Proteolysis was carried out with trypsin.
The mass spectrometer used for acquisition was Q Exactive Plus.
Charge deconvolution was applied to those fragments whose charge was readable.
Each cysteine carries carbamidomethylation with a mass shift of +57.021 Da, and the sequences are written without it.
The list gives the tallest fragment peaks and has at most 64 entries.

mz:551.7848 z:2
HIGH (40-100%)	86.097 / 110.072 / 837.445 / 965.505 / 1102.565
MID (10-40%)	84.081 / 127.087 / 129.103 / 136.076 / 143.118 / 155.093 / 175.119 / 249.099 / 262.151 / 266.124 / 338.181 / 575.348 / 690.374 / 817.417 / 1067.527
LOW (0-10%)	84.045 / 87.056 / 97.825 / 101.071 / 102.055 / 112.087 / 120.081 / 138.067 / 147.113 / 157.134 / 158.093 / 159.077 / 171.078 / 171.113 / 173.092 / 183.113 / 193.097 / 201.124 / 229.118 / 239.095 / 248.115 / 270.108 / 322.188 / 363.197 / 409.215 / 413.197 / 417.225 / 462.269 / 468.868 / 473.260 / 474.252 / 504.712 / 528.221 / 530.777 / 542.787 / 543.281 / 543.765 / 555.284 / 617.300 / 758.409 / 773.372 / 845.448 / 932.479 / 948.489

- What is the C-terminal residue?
  Arginine (R)

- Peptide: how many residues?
  Residues: 9.

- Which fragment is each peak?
  175.12,y1 +R
363.20,y3 +ST
462.27,y4 +V
575.35,y5 +I
690.37,y6 +D
837.45,y7 +F
965.51,y8 +Q
266.12,b2 +HQ
413.20,b3 +F
528.22,b4 +D
158.09,y1-NH3
948.49,y8-NH3
474.25,y8-H2O++
248.12,b2-H2O
249.10,b2-NH3
542.79,prec-H2O++
543.28,prec-NH3++
1102.57,prec
201.12,int(DI-CO)
229.12,int(DI)
84.05,imm(Q-NH3)
86.10,imm(L/I)
101.07,imm(Q)
110.07,imm(H)
112.09,imm(R-NH3)
120.08,imm(F)

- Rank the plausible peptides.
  {"HQFDIVSTR": "99%"}

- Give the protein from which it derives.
  Beta-ketodecanoyl-[acyl-carrier-protein] synthase (PA3286, Q9HYV7), residues 197 to 205.

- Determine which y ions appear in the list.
  y1, y3, y4, y5, y6, y7 and y8.

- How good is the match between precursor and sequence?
  Calc. m/z 551.7856, error -1.5 ppm.

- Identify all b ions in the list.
  b2, b3 and b4.